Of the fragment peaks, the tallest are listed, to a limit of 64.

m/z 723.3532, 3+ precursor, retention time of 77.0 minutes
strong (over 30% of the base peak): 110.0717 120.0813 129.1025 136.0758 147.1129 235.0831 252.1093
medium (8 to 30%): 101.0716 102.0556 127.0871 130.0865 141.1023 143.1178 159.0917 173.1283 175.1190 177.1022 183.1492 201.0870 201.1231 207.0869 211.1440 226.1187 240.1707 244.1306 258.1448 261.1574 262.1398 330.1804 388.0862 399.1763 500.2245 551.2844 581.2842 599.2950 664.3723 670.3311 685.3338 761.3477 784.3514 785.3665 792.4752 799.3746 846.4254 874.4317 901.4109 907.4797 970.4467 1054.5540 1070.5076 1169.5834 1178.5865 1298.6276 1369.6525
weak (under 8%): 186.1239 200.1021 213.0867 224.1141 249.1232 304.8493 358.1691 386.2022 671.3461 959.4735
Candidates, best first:
#1 NHFTVAQAEDFDKLFQEK with an M+1 precursor	0.65
#2 NHFTVAQ(deam)AEDFDKLFQEK	0.20
Either deamidation, or the instrument picked a heavier isotope.
Source protein: Sulfotransferase 2A1 (SULT2A1, Q06520) | Protein positions: 256-273 | Observed mass: 2167.038 Da (M+1 peak)
Fragment assignments (first sequence): [(101.0716, "immonium Q"), (102.0556, "immonium E"), (110.0717, "immonium H"), (120.0813, "immonium F"), (129.1025, "y1-18"), (130.0865, "y1-17"), (147.1129, "y1"), (173.1283, "TV-28 internal"), (200.1021, "AQ internal"), (201.0870, "AE internal"), (201.1231, "TV internal"), (224.1141, "a2"), (235.0831, "b2-17"), (244.1306, "DK internal"), (249.1232, "FT internal"), (252.1093, "b2"), (258.1448, "y2-18"), (261.1574, "LF internal"), (386.2022, "y3-18"), (399.1763, "b3"), (500.2245, "b4"), (551.2844, "y4"), (581.2842, "b5-18"), (599.2950, "b5"), (664.3723, "y5"), (670.3311, "b6"), (685.3338, "y11^2+"), (792.4752, "y6"), (907.4797, "y7"), (1054.5540, "y8"), (1169.5834, "y9"), (1298.6276, "y10"), (1369.6525, "y11")]

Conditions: Material from Homo sapiens was analysed. Experimental condition: material: liver tissue; method: LC-MS/MS, Q Exactive HF. Proteins were proteolysed with trypsin. Fragmentation by HCD.